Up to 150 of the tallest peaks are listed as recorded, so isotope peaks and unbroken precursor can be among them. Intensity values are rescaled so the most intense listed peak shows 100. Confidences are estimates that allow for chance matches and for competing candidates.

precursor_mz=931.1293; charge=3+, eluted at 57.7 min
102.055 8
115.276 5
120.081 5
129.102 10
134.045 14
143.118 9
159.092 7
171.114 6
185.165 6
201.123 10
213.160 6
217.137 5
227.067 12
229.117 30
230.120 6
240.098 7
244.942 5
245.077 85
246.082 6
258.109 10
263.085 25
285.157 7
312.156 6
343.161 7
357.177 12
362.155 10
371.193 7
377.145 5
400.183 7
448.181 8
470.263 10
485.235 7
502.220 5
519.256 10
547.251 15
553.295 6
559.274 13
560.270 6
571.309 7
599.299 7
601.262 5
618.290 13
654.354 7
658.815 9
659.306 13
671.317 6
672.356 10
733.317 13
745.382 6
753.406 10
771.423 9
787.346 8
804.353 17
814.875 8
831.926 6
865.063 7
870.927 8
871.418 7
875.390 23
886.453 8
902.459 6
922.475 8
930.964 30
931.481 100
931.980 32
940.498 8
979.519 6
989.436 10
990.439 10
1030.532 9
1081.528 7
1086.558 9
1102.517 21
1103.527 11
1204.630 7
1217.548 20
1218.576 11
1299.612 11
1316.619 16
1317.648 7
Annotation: 245.077 [y(2)-H2O] | 229.117 [internal ID] | 263.085 [y(2)] | 875.390 [b(9)] | 1102.517 [b(11)] | 1217.548 [b(12)] | 804.353 [b(8)] | 1316.619 [b(13)] | 547.251 [b(5)] | 134.045 [y(1)] | 618.290 [b(6)] | 733.317 [b(7)] | 357.177 [internal VEQ] | 1103.527 [b(11) iso1] | 362.155 [y(3)] | 201.123 [internal TV] | 258.109 [internal EQ] | 989.436 [b(10)] | 519.256 [a(5)] | 990.439 [b(10) iso1] | 470.263 [internal VEQI] | 143.118 [a(2)] | 102.055 [Imm-E] | 448.181 [internal NDFA] | 285.157 [b(3)] | 240.098 [internal EQ-H2O] | 400.183 [b(4)] | 343.161 [internal NID] | 371.193 [internal EQI] | 171.114 [b(2)] | 246.082 [y(2)-H2O iso1] | 230.120 [internal ID iso1] | 185.165 [internal IV-CO] | 213.160 [internal IV] | 377.145 [internal NDF] | 601.262 [b(6)-NH3] | 120.081 [Imm-F]
Ranking:
- AVNDFADAANIDVVETITTVEQIVED (0.90)
PTMs: none
Molecular formula: C120H191N29O47
Calculated monoisotopic mass: 2790.3447 Da
Precursor mass error: +7.6 ppm
Share of listed intensity explained: 51%
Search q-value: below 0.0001
Protein's organism: Akkermansia muciniphila
Residues whose order the peaks leave open: A1-V2, V14-I23

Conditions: organism=Akkermansia muciniphila ATCC BAA-835. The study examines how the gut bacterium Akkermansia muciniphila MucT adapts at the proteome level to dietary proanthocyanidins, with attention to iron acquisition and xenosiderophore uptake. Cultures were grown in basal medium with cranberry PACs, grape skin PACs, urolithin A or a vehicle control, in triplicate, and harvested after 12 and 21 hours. Recorded for this sample: strain: MucT (ATCC BAA-835); material: cells; medium: basal medium; treatment: vehicle control; time: 12 h. Digested with trypsin. MS/MS on Orbitrap Exploris 480, fragmentation by HCD.